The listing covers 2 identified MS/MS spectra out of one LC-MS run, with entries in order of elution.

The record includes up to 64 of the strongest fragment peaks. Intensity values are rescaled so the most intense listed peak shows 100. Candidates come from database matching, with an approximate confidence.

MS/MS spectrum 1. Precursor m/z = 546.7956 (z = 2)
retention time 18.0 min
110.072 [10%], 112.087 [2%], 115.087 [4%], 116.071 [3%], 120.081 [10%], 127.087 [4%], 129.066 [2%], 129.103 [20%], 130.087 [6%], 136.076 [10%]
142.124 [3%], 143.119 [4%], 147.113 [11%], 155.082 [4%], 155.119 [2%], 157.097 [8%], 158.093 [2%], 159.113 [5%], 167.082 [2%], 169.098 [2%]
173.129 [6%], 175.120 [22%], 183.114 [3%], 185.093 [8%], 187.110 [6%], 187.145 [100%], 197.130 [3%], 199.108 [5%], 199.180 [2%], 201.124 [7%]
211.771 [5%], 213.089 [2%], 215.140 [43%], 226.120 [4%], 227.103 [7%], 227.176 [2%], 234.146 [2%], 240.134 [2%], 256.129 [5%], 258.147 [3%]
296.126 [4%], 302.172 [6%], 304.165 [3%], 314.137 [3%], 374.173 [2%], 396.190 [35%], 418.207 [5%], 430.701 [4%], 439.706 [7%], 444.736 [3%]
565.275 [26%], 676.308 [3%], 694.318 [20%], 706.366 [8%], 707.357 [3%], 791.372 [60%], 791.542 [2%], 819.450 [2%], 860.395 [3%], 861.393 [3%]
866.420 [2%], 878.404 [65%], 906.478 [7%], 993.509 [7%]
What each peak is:
- y1-H2O, 129.10
- y1, 147.11
- y6, 706.37
- y9, 993.51
- y8, 906.48
- b2, 187.11
- y1-NH3, 130.09
- a2, 159.11
- b3-H2O, 256.13
- y8-H2O^2+, 444.74
- y2, 234.15
- y7, 819.45
- b2-H2O, 169.10
Hits: {"VSSLTEEISK": "90%"}
Elemental formula: C46H81N11O19
Intensity explained: 13%
Precursor neutral mass: 1091.577 Da
Specificity: one end was not made by the enzyme

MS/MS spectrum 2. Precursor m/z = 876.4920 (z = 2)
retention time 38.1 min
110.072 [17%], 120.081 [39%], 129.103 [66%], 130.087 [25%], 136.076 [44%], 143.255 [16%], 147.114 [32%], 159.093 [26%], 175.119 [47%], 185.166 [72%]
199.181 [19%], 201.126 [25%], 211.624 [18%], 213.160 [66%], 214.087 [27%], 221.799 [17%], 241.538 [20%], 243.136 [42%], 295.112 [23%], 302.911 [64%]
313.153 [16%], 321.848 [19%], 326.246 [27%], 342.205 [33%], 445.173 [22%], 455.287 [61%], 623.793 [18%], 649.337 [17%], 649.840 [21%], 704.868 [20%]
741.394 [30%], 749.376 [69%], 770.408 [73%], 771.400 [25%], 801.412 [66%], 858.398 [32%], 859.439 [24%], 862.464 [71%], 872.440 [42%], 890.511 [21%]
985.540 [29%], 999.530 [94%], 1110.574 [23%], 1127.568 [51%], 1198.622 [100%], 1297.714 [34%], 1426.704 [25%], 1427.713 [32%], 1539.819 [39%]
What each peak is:
- y11, 1198.62
- y9, 999.53
- y14^2+, 770.41
- a2, 185.17
- y8, 862.46
- y7, 749.38
- b2, 213.16
- b4, 455.29
- y10, 1127.57
- internal-LE, 243.14
- y14, 1539.82
- internal-VLE, 342.21
- y13 isotope, 1427.71
- b3, 326.25
- y13, 1426.70
- internal-TV, 201.13
- y10-NH3, 1110.57
- y12^2+ isotope, 649.84
- b8, 890.51
- y13-H2O^2+, 704.87
- imm(H), 110.07
- y12^2+, 649.34
Hits: {"LVLEVAQHLGESTVRT": "99%"}
Elemental formula: C76H130N22O25
Intensity explained: 54%
Precursor neutral mass: 1750.969 Da
Specificity: one end was not made by the enzyme

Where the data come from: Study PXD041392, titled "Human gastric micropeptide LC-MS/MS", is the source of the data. Sampled organism(s): Homo sapiens. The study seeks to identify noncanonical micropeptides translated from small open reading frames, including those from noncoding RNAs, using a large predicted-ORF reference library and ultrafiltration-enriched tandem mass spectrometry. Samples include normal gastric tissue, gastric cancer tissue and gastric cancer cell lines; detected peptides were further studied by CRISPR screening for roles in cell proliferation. The peptides result from digestion with trypsin. Mass spectrometer Orbitrap Fusion Lumos, fragmentation HCD.